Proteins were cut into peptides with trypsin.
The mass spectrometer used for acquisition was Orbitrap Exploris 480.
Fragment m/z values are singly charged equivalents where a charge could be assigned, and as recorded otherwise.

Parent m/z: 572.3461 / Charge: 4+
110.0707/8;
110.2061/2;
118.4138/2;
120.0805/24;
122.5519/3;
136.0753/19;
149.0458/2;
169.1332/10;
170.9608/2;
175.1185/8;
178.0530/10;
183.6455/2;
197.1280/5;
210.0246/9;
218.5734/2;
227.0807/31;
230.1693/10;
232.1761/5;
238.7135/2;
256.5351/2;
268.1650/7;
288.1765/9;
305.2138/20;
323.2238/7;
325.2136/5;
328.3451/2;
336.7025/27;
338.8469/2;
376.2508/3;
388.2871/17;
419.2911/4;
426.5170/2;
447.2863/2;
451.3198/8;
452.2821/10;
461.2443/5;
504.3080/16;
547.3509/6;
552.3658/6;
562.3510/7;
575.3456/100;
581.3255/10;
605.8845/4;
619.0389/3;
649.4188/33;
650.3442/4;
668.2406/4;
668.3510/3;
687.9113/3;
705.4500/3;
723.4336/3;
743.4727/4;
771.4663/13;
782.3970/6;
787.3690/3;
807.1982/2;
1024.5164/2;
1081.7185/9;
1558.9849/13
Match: (+304.21)-AAGAPVAAYEK(+304.21)PTK(+304.21)
Estimated probability: 99%
PTMs: a TMTpro tag on the N-terminus, a TMTpro tag on K11 and a TMTpro tag on K14; Elemental formula: C86[13C]21H175N19[15N]6O28; Theoretical neutral mass: 2285.3565 Da; Precursor mass error: -0.5 ppm; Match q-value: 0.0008; Neutral mass: 2285.355 Da
Assigned peaks:
ion	m/z
y1	451.3198
y2	552.3658
y3	649.4188
y3++	325.2136
y4	1081.7185
y5++	605.8845
b1	376.2508
b2	447.2863
b3	504.3080
b4	575.3456
b6	771.4663
a2	419.2911
a4	547.3509
a6	743.4727
int. PV-CO	169.1332
int. PV	197.1280
int. APV	268.1650
int. EK(+304.21)	562.3510
immonium Y	136.0753
intact tag	305.2138